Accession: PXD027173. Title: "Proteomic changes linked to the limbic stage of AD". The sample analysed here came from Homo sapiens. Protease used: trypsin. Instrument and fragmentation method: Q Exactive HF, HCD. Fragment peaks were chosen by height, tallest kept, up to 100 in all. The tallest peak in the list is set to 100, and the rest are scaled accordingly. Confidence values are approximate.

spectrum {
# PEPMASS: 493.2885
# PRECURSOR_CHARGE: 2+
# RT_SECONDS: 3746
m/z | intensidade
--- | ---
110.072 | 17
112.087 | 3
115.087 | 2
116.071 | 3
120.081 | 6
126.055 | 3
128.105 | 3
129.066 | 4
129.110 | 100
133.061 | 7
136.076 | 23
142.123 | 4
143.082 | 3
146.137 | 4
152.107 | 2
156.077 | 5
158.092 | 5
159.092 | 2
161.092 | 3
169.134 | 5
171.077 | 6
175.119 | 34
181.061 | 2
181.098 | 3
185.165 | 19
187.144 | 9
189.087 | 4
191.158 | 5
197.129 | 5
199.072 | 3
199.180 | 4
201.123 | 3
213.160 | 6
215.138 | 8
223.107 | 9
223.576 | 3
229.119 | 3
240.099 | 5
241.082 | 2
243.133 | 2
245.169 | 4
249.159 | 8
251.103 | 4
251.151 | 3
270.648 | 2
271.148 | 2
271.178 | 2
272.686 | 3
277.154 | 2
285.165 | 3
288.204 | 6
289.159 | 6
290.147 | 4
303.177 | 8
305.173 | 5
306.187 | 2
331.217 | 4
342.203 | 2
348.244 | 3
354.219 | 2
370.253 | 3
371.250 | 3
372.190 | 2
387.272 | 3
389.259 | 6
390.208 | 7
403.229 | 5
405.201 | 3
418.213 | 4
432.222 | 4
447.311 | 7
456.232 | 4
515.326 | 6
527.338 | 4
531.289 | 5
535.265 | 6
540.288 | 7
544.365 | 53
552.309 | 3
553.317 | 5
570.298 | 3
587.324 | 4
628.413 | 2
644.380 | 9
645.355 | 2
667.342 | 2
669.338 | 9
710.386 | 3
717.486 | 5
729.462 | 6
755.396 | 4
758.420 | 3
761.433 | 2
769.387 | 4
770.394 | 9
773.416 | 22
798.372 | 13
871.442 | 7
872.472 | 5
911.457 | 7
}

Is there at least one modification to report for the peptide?
Nope.

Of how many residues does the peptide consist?
It contains 8 residues.

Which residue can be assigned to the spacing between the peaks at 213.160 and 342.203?
Peak-to-peak difference 129.043; matches glutamate (E), residue mass 129.043.

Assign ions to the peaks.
{"y1": 175.119, "y2": 303.177, "y3": 432.222, "y4": 531.289, "y5": 644.380, "y6": 773.416, "b2": 213.160, "b3": 342.203, "y1-NH3": 158.092, "y2-H2O": 285.165, "a2": 185.165, "immonium R-NH3": 112.087}

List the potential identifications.
- IVELVEQR, firm, 99%
Probable second peptide in the scan: ESTSYIEEHIDR [z=3] - y2 290.147, y3 403.229, y4 540.288, y6 798.372, y7 911.457